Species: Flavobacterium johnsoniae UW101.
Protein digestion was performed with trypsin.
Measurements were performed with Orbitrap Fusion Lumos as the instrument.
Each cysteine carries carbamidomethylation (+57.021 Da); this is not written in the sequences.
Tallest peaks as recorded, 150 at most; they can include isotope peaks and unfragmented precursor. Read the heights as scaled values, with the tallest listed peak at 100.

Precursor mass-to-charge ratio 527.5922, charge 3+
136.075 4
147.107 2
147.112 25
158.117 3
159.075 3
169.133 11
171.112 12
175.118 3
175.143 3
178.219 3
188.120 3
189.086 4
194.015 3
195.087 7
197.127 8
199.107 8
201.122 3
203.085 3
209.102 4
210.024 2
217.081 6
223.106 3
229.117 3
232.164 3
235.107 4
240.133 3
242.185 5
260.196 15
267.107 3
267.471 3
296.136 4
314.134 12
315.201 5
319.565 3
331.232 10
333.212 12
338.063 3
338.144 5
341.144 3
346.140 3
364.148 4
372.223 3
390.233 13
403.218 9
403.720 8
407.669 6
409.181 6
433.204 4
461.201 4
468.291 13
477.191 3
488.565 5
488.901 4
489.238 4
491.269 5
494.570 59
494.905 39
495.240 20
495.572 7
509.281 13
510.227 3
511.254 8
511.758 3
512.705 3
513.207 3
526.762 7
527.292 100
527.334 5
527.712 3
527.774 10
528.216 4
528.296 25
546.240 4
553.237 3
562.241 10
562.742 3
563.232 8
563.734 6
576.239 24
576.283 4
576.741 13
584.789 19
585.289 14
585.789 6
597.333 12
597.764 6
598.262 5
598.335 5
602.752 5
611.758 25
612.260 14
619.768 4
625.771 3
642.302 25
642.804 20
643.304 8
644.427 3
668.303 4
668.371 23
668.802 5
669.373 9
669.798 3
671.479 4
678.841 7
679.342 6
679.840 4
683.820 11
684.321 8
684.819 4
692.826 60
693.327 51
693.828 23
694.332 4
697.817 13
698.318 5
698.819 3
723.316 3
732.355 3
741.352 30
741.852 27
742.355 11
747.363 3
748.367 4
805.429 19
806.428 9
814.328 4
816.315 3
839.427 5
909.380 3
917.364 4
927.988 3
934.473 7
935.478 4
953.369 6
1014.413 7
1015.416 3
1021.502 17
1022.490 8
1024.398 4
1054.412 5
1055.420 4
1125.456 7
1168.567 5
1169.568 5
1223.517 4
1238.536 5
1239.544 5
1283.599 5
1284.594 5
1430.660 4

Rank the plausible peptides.
1) VPTDFSEHAEHALK - 99%

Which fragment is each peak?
{"692.83": "y12^2", "494.57": "y13^3", "693.33": "y12^2 M+1", "494.91": "y13^3 M+1", "741.35": "y13^2", "741.85": "y13^2 M+1", "642.30": "y11^2", "147.11": "y1", "693.83": "y12^2 M+2", "668.37": "y6", "642.80": "y11^2 M+1", "495.24": "y13^3 M+2", "805.43": "y7", "584.79": "y10^2", "1021.50": "y9", "260.20": "y2", "585.29": "y10^2 M+1", "468.29": "y4", "171.11": "int(PT-CO)", "314.13": "int(PTD)", "597.33": "y5", "742.36": "y13^2 M+2", "683.82": "y12-H2O^2", "169.13": "a2", "331.23": "y3", "806.43": "y7 M+1", "403.22": "y7^2", "669.37": "y6 M+1", "684.32": "y12-H2O^2 M+1", "199.11": "int(PT)", "197.13": "b2", "403.72": "y7^2 M+1", "643.30": "y11^2 M+2", "511.25": "y9^2", "934.47": "y8", "495.57": "y13^3 M+3", "409.18": "int(AEHA)", "217.08": "int(TD)", "585.79": "y10^2 M+2", "1169.57": "y10 M+1", "1168.57": "y10", "242.19": "y2-H2O", "598.34": "y5 M+1", "338.14": "int(EHA)", "1284.59": "y11 M+1", "1283.60": "y11", "694.33": "y12^2 M+3", "209.10": "int(HA)", "684.82": "y12-H2O^2 M+2", "189.09": "int(TD-CO)", "235.11": "int(FS)", "364.15": "int(TDF)", "935.48": "y8 M+1", "461.20": "int(PTDF)", "625.77": "b11^2", "511.76": "y9^2 M+1", "346.14": "int(TDF-H2O)", "267.11": "int(EH)"}